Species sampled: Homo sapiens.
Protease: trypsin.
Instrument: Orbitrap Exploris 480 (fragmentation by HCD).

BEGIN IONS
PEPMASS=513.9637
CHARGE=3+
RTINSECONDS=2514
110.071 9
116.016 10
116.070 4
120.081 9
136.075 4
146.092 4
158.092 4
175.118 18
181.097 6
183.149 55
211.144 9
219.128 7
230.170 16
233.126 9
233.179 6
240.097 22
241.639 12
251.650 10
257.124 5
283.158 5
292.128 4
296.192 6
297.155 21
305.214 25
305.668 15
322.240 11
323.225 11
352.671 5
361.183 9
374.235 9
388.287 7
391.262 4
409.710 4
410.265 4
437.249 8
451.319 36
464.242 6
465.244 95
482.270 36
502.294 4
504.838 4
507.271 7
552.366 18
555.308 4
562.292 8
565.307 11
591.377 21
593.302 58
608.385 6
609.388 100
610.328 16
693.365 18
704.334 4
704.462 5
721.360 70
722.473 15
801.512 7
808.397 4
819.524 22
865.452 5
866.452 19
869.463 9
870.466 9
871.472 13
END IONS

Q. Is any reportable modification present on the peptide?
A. Modified: yes (a TMTpro tag on the N-terminus, carbamidomethylation on C1 and a TMTpro tag on K8).

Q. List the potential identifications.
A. [+304.2071]-C[+57.0215]QQPIGTK[+304.2071] [very high, 99%]

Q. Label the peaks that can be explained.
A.
internal-PI-CO 183.15
internal-PI 211.14
internal-QQ 257.12
y3-H2O++ 296.19
intact tag 305.21
y5++ 410.27
a1+ 437.25
y1+ 451.32
b1+ 465.24
y2+ 552.37
a2+ 565.31
y3-H2O+ 591.38
b2+ 593.30
y3+ 609.39
a3+ 693.37
b3-NH3+ 704.33
y4-H2O+ 704.46
b3+ 721.36
y4+ 722.47
y5-H2O+ 801.51
y5+ 819.52

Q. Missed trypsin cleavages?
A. The peptide contains none.

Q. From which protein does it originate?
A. Four and a half LIM domains protein 2 (FHL2, Q14192), residues 132 to 139.

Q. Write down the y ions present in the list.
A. y1, y2, y3, y4 and y5.